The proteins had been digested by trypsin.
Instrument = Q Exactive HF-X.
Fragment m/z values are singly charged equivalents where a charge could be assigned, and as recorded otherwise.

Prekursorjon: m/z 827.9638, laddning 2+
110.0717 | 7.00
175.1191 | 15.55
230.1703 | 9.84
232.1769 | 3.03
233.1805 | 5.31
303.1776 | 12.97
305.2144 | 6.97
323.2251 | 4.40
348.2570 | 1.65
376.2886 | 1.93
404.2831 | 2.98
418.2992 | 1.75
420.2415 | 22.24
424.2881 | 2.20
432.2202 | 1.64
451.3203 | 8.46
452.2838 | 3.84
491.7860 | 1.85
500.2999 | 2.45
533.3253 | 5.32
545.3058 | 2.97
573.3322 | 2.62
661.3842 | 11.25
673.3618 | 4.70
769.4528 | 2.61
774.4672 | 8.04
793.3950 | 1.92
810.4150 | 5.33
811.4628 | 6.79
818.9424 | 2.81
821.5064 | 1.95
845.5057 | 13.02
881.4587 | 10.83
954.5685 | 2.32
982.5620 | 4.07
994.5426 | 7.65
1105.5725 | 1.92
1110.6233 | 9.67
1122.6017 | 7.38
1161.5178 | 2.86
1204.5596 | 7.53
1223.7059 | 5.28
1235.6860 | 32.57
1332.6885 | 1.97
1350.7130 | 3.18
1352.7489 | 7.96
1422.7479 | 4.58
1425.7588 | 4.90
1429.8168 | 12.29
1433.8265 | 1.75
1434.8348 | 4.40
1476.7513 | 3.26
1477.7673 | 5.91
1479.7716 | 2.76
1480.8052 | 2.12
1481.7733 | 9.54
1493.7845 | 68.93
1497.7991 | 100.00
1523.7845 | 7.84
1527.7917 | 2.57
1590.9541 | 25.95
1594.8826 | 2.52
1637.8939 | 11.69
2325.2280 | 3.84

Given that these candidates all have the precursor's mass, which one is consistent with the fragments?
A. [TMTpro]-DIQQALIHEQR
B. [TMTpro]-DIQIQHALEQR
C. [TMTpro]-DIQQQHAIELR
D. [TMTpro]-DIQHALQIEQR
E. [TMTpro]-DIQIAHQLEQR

The answer is [TMTpro]-DIQIAHQLEQR, option E. Totals of matched b and y ions: 12 for A, 16 for B, 8 for C, 17 for D and 21 for E.

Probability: 99%
Explained peaks: {"y1": 175.1191, "y2": 303.1776, "y3": 432.2202, "y4": 545.3058, "y5": 673.3618, "y6": 810.4150, "y7": 881.4587, "y8": 994.5426, "y9": 1122.6017, "y10": 1235.6860, "b1": 420.2415, "b2": 533.3253, "b3": 661.3842, "b4": 774.4672, "b5": 845.5057, "b6": 982.5620, "b6++": 491.7860, "b7": 1110.6233, "b8": 1223.7059, "b9": 1352.7489, "b10": 1480.8052, "y6-NH3": 793.3950, "y9-NH3": 1105.5725, "a6": 954.5685, "imm. H": 110.0717, "cleaved tag": 305.2144}